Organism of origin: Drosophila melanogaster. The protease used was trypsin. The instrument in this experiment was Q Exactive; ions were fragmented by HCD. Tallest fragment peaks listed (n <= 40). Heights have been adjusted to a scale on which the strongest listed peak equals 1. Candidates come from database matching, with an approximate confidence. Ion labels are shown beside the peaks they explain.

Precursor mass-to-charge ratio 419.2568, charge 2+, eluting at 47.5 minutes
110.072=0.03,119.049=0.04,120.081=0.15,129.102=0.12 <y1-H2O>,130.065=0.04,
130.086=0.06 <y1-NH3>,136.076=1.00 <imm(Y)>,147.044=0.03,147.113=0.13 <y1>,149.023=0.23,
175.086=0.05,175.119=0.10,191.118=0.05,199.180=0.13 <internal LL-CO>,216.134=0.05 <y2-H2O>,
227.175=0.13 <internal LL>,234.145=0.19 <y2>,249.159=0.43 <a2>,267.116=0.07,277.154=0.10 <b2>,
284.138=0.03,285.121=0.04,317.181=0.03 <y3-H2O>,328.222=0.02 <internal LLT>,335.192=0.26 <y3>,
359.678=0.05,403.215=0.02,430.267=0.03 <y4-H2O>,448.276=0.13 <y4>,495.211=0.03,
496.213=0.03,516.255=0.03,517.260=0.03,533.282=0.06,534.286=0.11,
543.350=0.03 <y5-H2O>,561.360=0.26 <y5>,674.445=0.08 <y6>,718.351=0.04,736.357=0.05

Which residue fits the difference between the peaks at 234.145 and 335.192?
The spacing of 101.047 matches threonine (T), whose residue mass is 101.048.

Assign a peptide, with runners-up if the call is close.
* YLLLTSK [confident]